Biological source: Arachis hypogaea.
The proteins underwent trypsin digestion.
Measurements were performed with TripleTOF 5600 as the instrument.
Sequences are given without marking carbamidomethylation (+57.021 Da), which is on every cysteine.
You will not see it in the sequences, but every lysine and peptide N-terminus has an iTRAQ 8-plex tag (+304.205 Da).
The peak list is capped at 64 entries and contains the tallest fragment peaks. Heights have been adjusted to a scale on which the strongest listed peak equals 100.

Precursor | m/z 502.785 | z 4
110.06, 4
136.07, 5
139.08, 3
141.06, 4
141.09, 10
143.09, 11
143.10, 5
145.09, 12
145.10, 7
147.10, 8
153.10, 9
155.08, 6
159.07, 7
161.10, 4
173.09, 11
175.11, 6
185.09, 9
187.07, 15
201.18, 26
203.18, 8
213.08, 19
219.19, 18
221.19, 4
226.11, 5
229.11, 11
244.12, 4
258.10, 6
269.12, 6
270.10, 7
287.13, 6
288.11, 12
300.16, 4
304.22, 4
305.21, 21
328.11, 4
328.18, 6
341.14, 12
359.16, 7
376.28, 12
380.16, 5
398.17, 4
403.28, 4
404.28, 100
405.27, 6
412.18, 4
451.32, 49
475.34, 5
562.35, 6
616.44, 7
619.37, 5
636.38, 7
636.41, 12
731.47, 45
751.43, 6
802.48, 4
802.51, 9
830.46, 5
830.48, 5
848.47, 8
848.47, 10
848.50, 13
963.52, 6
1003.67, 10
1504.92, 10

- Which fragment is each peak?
  451.32: y1+
636.41: y3+
751.43: y4+
848.47: y5+
963.52: y6+
404.28: b1+
616.44: b3+
731.47: b4+
802.48: b5+
562.35: y2-NH3+
619.37: y3-NH3+
830.46: y5-H2O+
376.28: a1+
300.16: internal IDA
359.16: internal DAAT

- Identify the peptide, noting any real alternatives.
  VVIDAATADPDGQK [confident]

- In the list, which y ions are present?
  y1, y3, y4, y5 and y6.